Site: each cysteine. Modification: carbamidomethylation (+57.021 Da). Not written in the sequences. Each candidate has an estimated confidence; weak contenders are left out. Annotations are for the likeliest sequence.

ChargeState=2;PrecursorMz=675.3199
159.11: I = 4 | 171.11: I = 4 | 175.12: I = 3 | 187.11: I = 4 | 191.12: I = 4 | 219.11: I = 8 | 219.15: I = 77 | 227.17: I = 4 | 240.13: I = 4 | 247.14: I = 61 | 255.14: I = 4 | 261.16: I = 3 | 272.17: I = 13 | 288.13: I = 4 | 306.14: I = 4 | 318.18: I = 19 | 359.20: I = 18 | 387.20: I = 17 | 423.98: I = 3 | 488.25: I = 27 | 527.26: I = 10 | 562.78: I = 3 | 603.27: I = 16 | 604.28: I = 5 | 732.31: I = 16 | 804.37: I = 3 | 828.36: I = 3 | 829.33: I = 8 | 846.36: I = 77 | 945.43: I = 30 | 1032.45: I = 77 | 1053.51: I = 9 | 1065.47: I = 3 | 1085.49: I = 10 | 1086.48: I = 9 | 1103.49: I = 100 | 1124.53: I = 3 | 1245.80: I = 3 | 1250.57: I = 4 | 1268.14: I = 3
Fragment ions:
* 159.11 = internal SV-CO
* 175.12 = y1
* 187.11 = internal SV
* 191.12 = internal FA-CO
* 219.11 = internal FA
* 219.15 = a2
* 247.14 = b2
* 255.14 = y2-NH3
* 272.17 = y2
* 288.13 = internal FAS-H2O
* 306.14 = internal FAS
* 318.18 = b3
* 359.20 = y3
* 387.20 = b4-H2O
* 488.25 = y4
* 603.27 = y5
* 732.31 = y6
* 828.36 = y7-H2O
* 829.33 = y7-NH3
* 846.36 = y7
* 945.43 = y8
* 1032.45 = y9
* 1085.49 = y10-H2O
* 1086.48 = y10-NH3
* 1103.49 = y10
* 1250.57 = y11
Top hit: VFASVNEDESPR
Certainty: confident
PTMs: none
Molecular formula: C57H88N16O22
Precursor error: -0.5 ppm
Intensity explained: 91%
Bonds covered: 11 of 11
Organism: Bdellovibrio bacteriovorus

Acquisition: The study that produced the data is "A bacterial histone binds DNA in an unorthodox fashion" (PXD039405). Experimental condition: organism: Bdellovibrio bacteriovorus; material: cells; extract: whole cell extract; method: Q Exactive, HCD, 120 min gradient. The proteins underwent trypsin digestion. Fragmentation | HCD.